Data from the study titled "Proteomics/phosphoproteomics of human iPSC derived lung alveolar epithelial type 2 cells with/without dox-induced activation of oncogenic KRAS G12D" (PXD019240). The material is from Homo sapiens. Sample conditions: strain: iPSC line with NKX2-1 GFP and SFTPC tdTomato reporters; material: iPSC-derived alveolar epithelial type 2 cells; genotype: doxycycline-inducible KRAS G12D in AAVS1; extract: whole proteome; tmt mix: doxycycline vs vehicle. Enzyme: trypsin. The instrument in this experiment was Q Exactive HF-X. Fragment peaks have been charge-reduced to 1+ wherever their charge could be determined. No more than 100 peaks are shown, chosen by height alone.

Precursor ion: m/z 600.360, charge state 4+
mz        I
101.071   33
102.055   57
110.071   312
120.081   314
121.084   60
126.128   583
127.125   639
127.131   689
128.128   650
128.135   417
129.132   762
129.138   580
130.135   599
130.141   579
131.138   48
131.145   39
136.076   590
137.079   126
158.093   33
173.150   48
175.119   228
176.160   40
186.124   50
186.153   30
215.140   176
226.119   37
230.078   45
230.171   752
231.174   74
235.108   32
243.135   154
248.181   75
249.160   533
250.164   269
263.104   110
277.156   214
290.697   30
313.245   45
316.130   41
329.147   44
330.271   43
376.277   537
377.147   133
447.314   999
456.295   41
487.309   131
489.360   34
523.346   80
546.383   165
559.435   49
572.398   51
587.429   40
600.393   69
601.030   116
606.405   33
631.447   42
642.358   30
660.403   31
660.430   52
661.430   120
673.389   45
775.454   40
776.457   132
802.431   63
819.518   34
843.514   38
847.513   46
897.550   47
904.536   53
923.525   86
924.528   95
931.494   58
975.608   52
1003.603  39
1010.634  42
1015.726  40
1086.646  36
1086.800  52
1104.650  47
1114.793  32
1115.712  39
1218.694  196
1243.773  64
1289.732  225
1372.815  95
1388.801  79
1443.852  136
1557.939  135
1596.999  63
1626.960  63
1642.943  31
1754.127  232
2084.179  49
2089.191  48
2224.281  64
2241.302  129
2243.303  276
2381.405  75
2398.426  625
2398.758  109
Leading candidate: (tmt)-K(tmt)MEGVTNAVLHEVK(tmt)R
Confidence: 99%
PTMs: a TMT 6/10/11-plex tag on the N-terminus, a TMT 6/10/11-plex tag on K1 and a TMT 6/10/11-plex tag on K14; Elemental formula: C97[13C]12H187N26[15N]3O28S; Calculated monoisotopic mass: 2397.4135 Da; Bonds covered: 11 of 14
Fragment assignments: imm(E) (102.055), imm(H) (110.071), reporter ion (126.128), reporter ion (127.125), reporter ion (127.131), reporter ion (128.128), reporter ion (128.135), reporter ion (129.132), reporter ion (129.138), reporter ion (130.135), reporter ion (130.141), reporter ion (131.138), reporter ion (131.145), y1-NH3 (158.093), y1 (175.119), tag ion (230.171), tag ion isotope (231.174), a1 (559.435), b1 (587.429), y3 (631.447), y12++ (776.457), a3 (819.518), b3 (847.513), y5 (897.550), b4 (904.536), a5 (975.608), b5 (1003.603), y6 (1010.634), b6-H2O (1086.646), b6 (1104.650), b7 (1218.694), b8 (1289.732), b9 (1388.801), parent (2398.426)